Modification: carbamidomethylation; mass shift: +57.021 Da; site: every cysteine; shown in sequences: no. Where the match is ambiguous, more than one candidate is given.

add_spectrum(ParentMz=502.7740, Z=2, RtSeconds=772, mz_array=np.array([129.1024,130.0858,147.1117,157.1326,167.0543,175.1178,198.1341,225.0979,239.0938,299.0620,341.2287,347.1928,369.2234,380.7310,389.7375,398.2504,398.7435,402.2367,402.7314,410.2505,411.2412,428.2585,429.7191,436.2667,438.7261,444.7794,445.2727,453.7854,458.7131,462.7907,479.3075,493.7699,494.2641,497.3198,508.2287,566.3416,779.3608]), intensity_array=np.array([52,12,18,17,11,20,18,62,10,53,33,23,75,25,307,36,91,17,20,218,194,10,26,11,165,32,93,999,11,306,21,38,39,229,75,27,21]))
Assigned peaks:
147.1117	y1 +K
497.3198	y4 +PPR
341.2287	b3 +LAR
508.2287	b4 +S(+79.97)
429.7191	b7^2 +PPR
129.1024	y1-H2O
130.0858	y1-NH3
479.3075	y4-H2O
566.3416	y5-H3PO4
410.2505	b4-H3PO4
380.7310	b7-H3PO4^2
157.1326	a2
453.7854	p-H3PO4^2
493.7699	p-H2O^2
494.2641	p-NH3^2
Sequences that fit:
1. LARS(+79.97)PPRK, low, 55%

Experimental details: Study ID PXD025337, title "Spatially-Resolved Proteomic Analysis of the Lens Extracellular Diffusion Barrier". organism=Bos taurus. The sample: material: lens cortex (laser capture microdissected). For digestion, trypsin was used. For these measurements the instrument was Q Exactive Plus and fragmentation was done by HCD.